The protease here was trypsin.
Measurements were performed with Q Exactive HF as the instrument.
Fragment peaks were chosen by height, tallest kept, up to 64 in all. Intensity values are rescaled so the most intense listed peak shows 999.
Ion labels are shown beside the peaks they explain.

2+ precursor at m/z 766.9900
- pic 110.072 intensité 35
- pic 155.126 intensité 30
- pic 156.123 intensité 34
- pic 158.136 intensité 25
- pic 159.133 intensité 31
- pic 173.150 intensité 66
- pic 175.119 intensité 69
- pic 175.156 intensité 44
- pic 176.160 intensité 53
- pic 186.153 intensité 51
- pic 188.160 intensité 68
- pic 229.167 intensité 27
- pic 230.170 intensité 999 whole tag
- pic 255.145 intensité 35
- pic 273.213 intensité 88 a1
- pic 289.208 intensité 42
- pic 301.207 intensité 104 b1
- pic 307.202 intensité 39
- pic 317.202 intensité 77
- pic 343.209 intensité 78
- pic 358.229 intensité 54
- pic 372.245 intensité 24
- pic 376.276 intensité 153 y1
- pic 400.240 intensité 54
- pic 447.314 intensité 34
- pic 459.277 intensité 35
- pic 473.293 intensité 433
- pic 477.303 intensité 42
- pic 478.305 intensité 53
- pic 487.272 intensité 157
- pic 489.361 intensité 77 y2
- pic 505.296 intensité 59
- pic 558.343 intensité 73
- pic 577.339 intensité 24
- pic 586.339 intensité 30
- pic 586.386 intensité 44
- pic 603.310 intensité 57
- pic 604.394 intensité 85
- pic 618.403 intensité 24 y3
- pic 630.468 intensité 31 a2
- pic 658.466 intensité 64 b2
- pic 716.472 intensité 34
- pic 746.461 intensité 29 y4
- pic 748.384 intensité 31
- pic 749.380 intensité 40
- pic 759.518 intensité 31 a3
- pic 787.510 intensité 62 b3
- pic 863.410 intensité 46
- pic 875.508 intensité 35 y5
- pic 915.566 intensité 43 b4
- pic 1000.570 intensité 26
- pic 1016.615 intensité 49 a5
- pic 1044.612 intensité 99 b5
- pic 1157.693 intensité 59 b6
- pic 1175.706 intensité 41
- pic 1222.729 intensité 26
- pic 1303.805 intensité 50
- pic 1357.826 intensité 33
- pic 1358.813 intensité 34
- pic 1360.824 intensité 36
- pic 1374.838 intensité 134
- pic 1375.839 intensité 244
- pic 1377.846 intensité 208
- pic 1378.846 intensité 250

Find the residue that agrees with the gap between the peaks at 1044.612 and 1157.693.
The interval measures 113.081 and matches leucine or isoleucine (L/I), residue mass 113.084.

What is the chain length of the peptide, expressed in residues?
It has 7 residues.

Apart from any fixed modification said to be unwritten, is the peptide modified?
Yes, the peptide bears a TMT 6/10/11-plex tag on the N-terminus, a TMT 6/10/11-plex tag on K2 and a TMT 6/10/11-plex tag on K7.

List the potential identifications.
#1 (+229.16)-AK(+229.16)EQELK(+229.16), 99%

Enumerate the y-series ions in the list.
y1, y2, y3, y4 and y5.

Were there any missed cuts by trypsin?
Count: 1. Location: after K2.

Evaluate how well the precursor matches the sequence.
The computed m/z is 766.9844; the error is therefore +7.3 ppm.

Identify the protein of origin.
Titin (Ttn, A2ASS6), residues 485 to 491.